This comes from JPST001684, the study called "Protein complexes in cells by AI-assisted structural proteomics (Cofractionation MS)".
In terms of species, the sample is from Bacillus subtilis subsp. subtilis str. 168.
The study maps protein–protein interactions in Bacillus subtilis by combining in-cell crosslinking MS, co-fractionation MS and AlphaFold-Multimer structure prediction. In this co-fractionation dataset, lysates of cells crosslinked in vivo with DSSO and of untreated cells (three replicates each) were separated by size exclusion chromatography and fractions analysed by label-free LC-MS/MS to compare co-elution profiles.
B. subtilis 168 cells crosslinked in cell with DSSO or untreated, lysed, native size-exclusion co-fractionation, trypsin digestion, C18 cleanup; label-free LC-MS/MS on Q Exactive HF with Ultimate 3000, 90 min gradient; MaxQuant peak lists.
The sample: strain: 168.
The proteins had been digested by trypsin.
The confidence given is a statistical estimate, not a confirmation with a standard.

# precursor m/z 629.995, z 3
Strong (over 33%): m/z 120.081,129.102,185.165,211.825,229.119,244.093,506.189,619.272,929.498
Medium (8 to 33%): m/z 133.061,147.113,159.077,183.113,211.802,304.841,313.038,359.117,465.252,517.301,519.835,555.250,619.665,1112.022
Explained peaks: b5 at 619.27 | imm F at 120.08 | b2 at 229.12 | y8 at 929.50 | internal-DDQF at 506.19 | y1-H2O at 129.10 | y8++ at 465.25 | y4 at 517.30 | y1 at 147.11
Sequence: IDDQFIINPTVDQLEK 90%
Elemental formula: C84H134N20O29 | Calculated monoisotopic mass: 1886.9626 Da | Intensity explained: 43% | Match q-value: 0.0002 | Protein match: Polyribonucleotide nucleotidyltransferase (pnp, P50849) | Residues: 157-172 | Taxon: Bacillus subtilis